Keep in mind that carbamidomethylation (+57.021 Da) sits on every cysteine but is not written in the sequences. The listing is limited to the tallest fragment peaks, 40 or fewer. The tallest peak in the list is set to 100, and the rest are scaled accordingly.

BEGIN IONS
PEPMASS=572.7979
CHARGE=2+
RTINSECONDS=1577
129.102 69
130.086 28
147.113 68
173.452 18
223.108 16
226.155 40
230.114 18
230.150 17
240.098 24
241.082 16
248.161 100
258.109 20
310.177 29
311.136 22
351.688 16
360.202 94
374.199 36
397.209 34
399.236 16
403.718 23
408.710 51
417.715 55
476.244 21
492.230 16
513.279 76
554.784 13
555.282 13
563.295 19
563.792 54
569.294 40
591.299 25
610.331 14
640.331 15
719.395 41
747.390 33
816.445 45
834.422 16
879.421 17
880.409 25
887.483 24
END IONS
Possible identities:
- QEAPKVEDTK, probability 99%
Intensity explained: 62%
Backbone bonds with an ion: 7 of 9
Species: Fusobacterium nucleatum
Order not shown by the fragments: Q1-E2, E7-D8
Fragment matches: 248.161 is y2; 360.202 is y6++; 129.102 is y1-H2O; 147.113 is y1; 563.792 is precursor-H2O++; 816.445 is y7; 719.395 is y6; 569.294 is int PKVED; 226.155 is int PK; 130.086 is y1-NH3; 880.409 is b8-NH3; 591.299 is y5; 240.098 is b2-H2O; 887.483 is y8; 311.136 is b3-H2O; 258.109 is b2; 230.114 is a2; 879.421 is b8-H2O; 230.150 is y2-H2O; 351.688 is y6-NH3++; 492.230 is y4; 241.082 is b2-NH3
Probable co-eluting peptide: RLENPHSYK, charge 2, m/z 572.30; its peaks: 310.177 is y2; 397.209 is y3; 399.236 is b3; 513.279 is b4; 610.331 is b5; 747.390 is b6; 834.422 is b7

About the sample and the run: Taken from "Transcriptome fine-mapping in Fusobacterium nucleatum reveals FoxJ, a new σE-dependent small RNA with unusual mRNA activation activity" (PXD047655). The sample is from Fusobacterium nucleatum subsp. nucleatum ATCC 23726. Protease used: trypsin. The fragmentation method was HCD, and the measurements were made on Orbitrap Fusion.